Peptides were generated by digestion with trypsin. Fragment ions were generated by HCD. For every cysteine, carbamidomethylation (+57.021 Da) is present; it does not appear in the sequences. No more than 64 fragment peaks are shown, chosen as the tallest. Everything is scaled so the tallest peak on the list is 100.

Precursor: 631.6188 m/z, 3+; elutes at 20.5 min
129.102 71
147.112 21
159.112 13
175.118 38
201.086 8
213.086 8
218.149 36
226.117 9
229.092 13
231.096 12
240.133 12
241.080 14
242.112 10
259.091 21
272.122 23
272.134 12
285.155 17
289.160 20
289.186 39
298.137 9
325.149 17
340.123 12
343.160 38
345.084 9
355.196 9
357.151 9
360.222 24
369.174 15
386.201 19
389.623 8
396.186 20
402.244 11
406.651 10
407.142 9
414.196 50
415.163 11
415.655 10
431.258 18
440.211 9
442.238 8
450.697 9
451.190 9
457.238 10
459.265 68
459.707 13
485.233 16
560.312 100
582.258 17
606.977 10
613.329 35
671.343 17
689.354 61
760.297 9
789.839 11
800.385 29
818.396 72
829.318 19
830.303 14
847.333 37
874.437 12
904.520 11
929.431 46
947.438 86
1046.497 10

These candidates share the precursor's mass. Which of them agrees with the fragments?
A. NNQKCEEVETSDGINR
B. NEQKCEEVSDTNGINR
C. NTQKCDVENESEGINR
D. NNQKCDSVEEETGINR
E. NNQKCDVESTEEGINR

Answer: D
Counting the matched b and y ions gives 6 for A, 4 for B, 4 for C, 13 for D and 8 for E.

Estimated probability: 0.99
Annotation:
- 175.12: y1
- 289.16: y2
- 402.24: y3
- 459.27: y4
- 560.31: y5
- 689.35: y6
- 818.40: y7
- 947.44: y8
- 1046.50: y9
- 229.09: b2
- 357.15: b3
- 760.30: b6
- 847.33: b7
- 272.13: y2-17
- 442.24: y4-17
- 671.34: y6-18
- 800.39: y7-18
- 929.43: y8-18
- 340.12: b3-17
- 829.32: b7-18
- 830.30: b7-17
- 415.16: b7-18^2+
- 415.66: b7-17^2+
- 213.09: internal ET-18
- 231.10: internal ET
- 241.08: internal EE-18
- 259.09: internal EE
- 285.16: internal GIN
- 386.20: internal TGIN